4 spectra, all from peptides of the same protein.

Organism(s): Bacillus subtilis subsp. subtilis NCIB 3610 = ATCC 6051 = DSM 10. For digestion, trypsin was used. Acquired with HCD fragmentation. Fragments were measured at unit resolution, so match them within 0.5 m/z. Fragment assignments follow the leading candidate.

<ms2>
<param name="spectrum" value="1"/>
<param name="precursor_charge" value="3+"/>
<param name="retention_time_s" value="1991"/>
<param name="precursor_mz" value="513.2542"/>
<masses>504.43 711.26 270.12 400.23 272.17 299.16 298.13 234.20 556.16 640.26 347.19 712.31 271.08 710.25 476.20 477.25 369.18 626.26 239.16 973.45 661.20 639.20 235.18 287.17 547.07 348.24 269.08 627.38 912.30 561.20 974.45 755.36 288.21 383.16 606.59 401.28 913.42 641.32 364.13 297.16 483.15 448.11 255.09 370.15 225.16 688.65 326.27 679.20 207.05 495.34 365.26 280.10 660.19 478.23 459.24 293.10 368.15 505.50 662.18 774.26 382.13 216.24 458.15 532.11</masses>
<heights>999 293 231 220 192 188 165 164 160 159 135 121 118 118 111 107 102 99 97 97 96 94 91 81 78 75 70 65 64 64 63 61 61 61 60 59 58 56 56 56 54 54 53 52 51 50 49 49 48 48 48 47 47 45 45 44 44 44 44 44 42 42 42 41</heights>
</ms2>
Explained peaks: 255.09 y2-17 | 272.17 y2 | 299.16 a2 | 369.18 y6-18(2+) | 400.23 y3 | 401.28 y3 13C | 504.43 b8-18(2+) | 556.16 y9(2+) | 626.26 y5 | 755.36 y6 | 912.30 b7 | 973.45 y8 | 974.45 y8 13C
Top hit: YYTHSMELIQPR (secure)

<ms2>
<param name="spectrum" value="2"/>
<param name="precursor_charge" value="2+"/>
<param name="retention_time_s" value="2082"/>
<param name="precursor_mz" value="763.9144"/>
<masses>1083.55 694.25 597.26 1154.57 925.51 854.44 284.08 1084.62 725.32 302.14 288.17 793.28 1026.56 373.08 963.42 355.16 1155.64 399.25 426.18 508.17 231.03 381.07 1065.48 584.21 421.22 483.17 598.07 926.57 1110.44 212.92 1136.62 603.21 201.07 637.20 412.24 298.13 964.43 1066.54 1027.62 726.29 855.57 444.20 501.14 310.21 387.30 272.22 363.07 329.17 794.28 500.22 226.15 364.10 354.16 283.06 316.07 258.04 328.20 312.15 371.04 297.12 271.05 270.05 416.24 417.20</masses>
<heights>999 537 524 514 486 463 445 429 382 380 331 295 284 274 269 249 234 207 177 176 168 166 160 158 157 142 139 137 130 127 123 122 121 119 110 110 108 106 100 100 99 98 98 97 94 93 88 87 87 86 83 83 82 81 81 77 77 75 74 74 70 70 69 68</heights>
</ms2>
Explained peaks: 270.05 y2-18 | 271.05 y2-17 | 284.08 b3-18 | 288.17 y2 | 302.14 b3 | 355.16 b4-18 | 373.08 b4 | 387.30 y3 | 416.24 a5 | 426.18 b5-18 | 444.20 b5 | 483.17 b6-18 | 500.22 y4 | 501.14 b6 | 584.21 b7-18 | 597.26 y5 | 598.07 y5 13C | 725.32 y6 | 726.29 y6 13C | 854.44 y7 | 855.57 y7 13C | 925.51 y8 | 926.57 y8 13C | 1026.56 y9 | 1027.62 y9 13C | 1083.55 y10 | 1084.62 y10 13C | 1136.62 y11-18 | 1154.57 y11 | 1155.64 y11 13C
Top hit: ATEAAGTAEQPLVLR (secure)

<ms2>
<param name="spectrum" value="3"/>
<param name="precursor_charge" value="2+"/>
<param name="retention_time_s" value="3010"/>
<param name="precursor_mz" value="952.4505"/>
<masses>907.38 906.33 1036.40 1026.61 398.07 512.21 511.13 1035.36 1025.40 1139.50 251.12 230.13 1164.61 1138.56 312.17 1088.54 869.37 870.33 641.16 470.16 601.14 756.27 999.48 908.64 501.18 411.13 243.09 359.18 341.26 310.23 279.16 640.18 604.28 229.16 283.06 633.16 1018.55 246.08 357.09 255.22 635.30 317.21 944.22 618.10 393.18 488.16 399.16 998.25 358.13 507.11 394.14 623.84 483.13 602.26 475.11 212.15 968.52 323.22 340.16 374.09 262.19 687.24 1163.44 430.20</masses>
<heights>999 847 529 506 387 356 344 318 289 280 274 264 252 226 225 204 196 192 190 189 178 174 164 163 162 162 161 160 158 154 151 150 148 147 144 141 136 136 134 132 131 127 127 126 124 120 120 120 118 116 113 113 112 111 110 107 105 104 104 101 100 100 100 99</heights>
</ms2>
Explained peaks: 251.12 a2 | 279.16 b2 | 310.23 y2 | 393.18 b3 or y3-18 | 411.13 y3 | 507.11 b4 | 512.21 y4 | 618.10 b5-17 | 635.30 b5 or y11(2+) | 641.16 y5 | 756.27 y6 | 869.37 y7 | 968.52 y8 | 1025.40 y9 | 1035.36 b9 | 1138.56 y10
Top hit: MFNNQMLGVIDETTYK (secure)

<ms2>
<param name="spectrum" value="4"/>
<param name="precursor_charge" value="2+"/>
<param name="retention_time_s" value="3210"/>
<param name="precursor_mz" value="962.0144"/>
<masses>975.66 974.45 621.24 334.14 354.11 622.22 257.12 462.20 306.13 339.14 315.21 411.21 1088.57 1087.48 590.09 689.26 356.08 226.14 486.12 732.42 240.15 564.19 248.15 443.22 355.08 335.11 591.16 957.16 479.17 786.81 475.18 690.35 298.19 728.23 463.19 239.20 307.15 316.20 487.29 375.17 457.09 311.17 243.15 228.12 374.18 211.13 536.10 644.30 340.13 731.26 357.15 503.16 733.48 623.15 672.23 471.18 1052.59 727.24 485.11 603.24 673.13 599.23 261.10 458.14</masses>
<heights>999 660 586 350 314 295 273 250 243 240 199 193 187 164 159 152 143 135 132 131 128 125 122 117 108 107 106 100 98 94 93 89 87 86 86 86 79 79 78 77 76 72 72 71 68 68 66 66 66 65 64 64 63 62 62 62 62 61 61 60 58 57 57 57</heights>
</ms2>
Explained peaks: 248.15 y2 | 306.13 a2 | 334.14 b2 | 411.21 y3 | 462.20 b3 | 463.19 b3 13C | 590.09 b4 | 603.24 y5-18 | 621.24 y5 | 622.22 y5 13C | 672.23 b5-17 | 689.26 b5 | 690.35 b5 13C | 732.42 y6-17 | 733.48 y6-17 13C | 974.45 y8 | 1087.48 y9
Top hit: FWQQVFLPQQPIYTK (secure)

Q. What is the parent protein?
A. Glycogen biosynthesis protein GlgD (glgD, P39124).

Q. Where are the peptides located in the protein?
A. MFNNQMLGVIDETTYK (1-16), YYTHSMELIQPR (214-225), FWQQVFLPQQPIYTK (226-240), ATEAAGTAEQPLVLR (318-332).

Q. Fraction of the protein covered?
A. Residue count: 58 covered of 343 total (17%).